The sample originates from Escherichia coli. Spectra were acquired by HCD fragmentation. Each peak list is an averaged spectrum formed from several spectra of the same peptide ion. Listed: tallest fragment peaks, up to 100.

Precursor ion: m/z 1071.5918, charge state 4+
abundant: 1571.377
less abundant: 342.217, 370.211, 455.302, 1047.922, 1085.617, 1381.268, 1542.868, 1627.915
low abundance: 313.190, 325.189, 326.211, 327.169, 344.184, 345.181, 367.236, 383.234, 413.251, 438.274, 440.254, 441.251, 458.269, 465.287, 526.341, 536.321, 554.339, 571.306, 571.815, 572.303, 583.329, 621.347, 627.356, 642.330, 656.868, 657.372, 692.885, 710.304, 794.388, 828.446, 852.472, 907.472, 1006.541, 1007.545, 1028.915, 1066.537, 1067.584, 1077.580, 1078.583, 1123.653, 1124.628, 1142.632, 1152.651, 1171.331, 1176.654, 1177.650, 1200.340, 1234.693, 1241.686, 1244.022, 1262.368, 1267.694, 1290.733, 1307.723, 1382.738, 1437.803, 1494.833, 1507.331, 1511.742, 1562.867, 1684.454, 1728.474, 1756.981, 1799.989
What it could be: {"ALGAGIAMSGSLLGPLLFFILFNLVRLATRYYGVAYGYSK": 0.90}
Modified residues: none
Elemental formula: C205H316N48O50S
Calculated mass: 4282.3381 Da
Share of listed intensity explained: 55%
Bond coverage: 14 of 39
Taxon: Escherichia coli
Peak assignments: 1177.650: y(20)++, 1307.723: y(22)++, 1381.268: y(23)++, 1437.803: y(24)++, 1542.868: y(26)++, 1028.915: y(26)+++, 1571.377: y(27)++, 1047.922: y(27)+++, 1627.915: y(28)++, 1085.617: y(28)+++, 1684.454: y(29)++, 1171.331: y(31)+++, 1200.340: y(32)+++, 1244.022: y(33)+++, 1267.694: y(34)+++, 313.190: b(4), 370.211: b(5), 554.339: b(7), 1142.632: b(13), 1562.867: y(27)-NH3++, 465.287: b(6)-H2O, 536.321: b(7)-H2O, 1124.628: b(13)-H2O, 342.217: a(5), 526.341: a(7), 345.181: internal-SGSL